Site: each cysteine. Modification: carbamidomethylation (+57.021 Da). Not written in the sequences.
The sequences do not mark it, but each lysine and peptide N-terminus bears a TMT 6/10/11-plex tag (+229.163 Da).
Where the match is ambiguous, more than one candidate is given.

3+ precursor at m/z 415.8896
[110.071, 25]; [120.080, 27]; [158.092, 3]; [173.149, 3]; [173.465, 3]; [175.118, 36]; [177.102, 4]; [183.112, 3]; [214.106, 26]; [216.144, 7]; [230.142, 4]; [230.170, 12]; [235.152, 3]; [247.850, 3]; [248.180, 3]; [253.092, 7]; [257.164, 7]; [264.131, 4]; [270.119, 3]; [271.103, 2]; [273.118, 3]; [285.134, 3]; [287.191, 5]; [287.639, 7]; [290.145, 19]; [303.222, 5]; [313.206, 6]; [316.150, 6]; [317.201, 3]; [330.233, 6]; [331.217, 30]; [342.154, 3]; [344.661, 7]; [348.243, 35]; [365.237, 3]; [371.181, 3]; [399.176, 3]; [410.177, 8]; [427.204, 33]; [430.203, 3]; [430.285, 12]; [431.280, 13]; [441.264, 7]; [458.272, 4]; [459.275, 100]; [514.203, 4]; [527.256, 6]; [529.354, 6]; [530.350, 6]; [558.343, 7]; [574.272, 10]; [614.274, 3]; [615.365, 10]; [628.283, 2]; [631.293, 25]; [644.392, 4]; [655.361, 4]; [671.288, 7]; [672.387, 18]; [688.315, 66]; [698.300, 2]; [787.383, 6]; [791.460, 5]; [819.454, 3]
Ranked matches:
1) TQVGGFHDR (prob. 0.99)
Mods: only the fixed ones; Molecular formula: C51[13C]4H85N16[15N]O16; Calculated monoisotopic mass: 1244.6465 Da; Mass error: +0.4 ppm; Backbone bonds with an ion: 8 of 8; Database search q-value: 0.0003; Species: Chaetomium thermophilum; Measured neutral mass: 1244.647 Da
Ions assigned: {"y(1)": 175.12, "y(2)": 290.15, "y(3)": 427.20, "y(3)++": 214.11, "y(4)": 574.27, "y(4)++": 287.64, "y(5)": 631.29, "y(5)++": 316.15, "y(6)": 688.32, "y(6)++": 344.66, "y(7)": 787.38, "b(1)": 331.22, "b(2)": 459.28, "b(3)": 558.34, "b(4)": 615.37, "b(5)": 672.39, "b(6)": 819.45, "y(1)-NH3": 158.09, "y(2)-NH3": 273.12, "y(3)-NH3": 410.18, "y(6)-NH3": 671.29, "b(2)-H2O": 441.26, "b(5)-NH3": 655.36, "a(1)": 303.22, "a(2)": 431.28, "a(3)": 530.35, "a(5)": 644.39, "a(6)": 791.46, "int. HD": 253.09, "int. FH": 285.13, "int. GFH": 342.15, "int. GGFH": 399.18, "immonium H": 110.07, "immonium F": 120.08, "whole tag": 230.17}

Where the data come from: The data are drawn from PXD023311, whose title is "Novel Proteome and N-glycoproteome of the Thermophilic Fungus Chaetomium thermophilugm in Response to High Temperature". The sample originates from Thermochaetoides thermophila. Experimental condition: strain: CGMCC 3.17990; material: mycelium; medium: CCM medium; time: 3 days growth; temperature: 30, 50 and 55 °C mixed in one TMT set; fraction: 1. The protease used was trypsin. Instrument = Q Exactive Plus; fragmentation = HCD.